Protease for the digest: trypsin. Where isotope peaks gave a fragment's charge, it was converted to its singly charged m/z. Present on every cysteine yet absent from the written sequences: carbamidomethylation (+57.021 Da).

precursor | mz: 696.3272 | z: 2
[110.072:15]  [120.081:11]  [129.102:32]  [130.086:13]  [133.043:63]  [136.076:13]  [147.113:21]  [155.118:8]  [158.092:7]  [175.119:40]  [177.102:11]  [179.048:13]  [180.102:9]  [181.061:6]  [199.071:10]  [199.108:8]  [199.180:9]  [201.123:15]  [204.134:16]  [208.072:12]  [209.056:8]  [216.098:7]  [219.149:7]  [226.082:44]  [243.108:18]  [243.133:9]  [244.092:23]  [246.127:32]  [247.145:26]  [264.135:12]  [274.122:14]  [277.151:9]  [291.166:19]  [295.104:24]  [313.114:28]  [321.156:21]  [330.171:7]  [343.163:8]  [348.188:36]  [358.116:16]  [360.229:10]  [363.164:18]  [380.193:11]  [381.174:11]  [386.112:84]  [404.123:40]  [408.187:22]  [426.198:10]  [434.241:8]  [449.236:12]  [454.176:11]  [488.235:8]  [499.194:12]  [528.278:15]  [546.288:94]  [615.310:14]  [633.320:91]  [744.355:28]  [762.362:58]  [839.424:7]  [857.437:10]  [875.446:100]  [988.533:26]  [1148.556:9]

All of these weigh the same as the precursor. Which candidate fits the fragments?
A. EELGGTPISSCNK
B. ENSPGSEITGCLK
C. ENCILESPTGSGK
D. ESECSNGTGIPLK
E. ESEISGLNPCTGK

Candidate C: ENCILESPTGSGK.

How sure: very high, 99%
Peaks accounted for: 147.113 y1 | 204.134 y2 | 291.166 y3 | 348.188 y4 | 449.236 y5 | 546.288 y6 | 633.320 y7 | 762.362 y8 | 875.446 y9 | 988.533 y10 | 1148.556 y11 | 244.092 b2 | 404.123 b3 | 129.102 y1-18 | 130.086 y1-17 | 528.278 y6-18 | 615.310 y7-18 | 744.355 y8-18 | 857.437 y9-18 | 226.082 b2-18 | 386.112 b3-18 | 499.194 b4-18 | 216.098 a2 | 199.108 int(PT) | 243.133 int(LE) | 246.127 int(CI-28) | 274.122 int(CI) | 343.163 int(SPTG) | 133.043 immonium C(cam)